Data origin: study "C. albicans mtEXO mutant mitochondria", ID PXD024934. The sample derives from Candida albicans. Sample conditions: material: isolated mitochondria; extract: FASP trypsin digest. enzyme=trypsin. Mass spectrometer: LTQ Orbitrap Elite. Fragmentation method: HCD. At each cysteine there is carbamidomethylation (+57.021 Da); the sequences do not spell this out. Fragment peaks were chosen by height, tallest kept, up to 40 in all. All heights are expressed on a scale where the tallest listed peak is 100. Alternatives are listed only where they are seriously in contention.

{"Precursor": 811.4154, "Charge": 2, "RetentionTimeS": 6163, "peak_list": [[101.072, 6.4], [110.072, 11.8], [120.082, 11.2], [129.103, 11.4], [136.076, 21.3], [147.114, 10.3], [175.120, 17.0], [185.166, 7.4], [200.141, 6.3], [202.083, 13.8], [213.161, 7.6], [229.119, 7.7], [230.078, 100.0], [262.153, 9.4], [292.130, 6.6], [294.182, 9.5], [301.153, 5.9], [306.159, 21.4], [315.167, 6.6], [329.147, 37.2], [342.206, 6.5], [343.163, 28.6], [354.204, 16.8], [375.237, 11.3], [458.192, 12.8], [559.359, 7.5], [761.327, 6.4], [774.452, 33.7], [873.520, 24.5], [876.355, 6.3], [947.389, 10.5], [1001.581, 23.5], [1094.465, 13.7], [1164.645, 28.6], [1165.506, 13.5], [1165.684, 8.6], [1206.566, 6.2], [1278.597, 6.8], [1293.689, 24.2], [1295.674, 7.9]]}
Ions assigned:
| m/z | ion |
|---|---|
| 101.07 | imm. Q |
| 136.08 | imm. Y |
| 175.12 | y1 |
| 202.08 | a2 |
| 229.12 | internal-VE |
| 230.08 | b2 |
| 262.15 | y2 |
| 292.13 | internal-YQ |
| 301.15 | a3 |
| 315.17 | internal-QVS |
| 329.15 | b3 |
| 375.24 | y3 |
| 458.19 | b4 |
| 559.36 | y5 |
| 774.45 | y7 |
| 873.52 | y8 |
| 1001.58 | y9 |
| 1164.65 | y10 |
| 1293.69 | y11 |
Sequence: NDVEYQVSQAILSR
Confidence: very strong
Other contenders: none
PTMs: none
Chemical formula: C69H112N20O25
Theoretical neutral mass: 1620.8107 Da
Mass error: +3.4 ppm
Bond coverage: 10 of 13
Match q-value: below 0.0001
Source protein: Slk19p (KER1, Q5ADT0)
Precursor neutral mass: 1620.816 Da
Residues whose order the peaks leave open: N1-D2, S8-Q9, A10-I11
Likely also present: DNLIAFADENPDMR [z=2] - y2 306.16, b3 343.16, y6 761.33, y7 876.36, y8 947.39, y9 1094.47, y10 1165.51